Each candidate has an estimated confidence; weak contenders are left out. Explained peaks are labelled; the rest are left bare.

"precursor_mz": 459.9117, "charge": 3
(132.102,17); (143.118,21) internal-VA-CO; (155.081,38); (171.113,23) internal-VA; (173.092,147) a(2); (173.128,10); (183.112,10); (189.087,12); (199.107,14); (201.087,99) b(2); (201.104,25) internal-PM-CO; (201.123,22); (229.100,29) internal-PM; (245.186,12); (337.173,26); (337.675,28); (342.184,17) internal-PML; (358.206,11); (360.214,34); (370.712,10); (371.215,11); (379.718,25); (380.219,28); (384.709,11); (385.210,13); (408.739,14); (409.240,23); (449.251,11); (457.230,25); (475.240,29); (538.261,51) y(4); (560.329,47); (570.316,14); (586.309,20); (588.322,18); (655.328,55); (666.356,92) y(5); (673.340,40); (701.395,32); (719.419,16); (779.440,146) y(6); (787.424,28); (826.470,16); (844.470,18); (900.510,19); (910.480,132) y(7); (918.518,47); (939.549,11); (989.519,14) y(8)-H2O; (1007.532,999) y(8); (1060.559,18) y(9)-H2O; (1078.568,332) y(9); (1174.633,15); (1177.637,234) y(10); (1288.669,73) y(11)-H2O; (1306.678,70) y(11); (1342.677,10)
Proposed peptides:
- AEVAPMLKAREY - 0.99
Mods: none
Molecular formula: C61H100N16O18S
Theoretical neutral mass: 1376.7122 Da
Precursor error: +0.8 ppm
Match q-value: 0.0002
Protein: Kelch-like protein 21 (KLHL21, Q9UJP4)
Protein positions: 363-374
Taxon: Homo sapiens
Likely also present: TPHLHSIL/2 at m/z 459.26, with y(1) 132.10; b(2) 199.11; y(2) 245.19; b(4) 449.25; b(5) 586.31; b(6) 673.34; y(6) 719.42

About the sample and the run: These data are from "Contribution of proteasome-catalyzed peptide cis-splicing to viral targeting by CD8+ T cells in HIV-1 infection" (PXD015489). The sample was prepared from Homo sapiens. The sample: strain: C8166; material: T cell line cells; treatment: HIV-1 IIIB infection; extract: HLA class I-bound peptides (W6/32 immunoprecipitation). Proteolytic digestion was not part of the sample preparation. Instrument used: Orbitrap Fusion Lumos.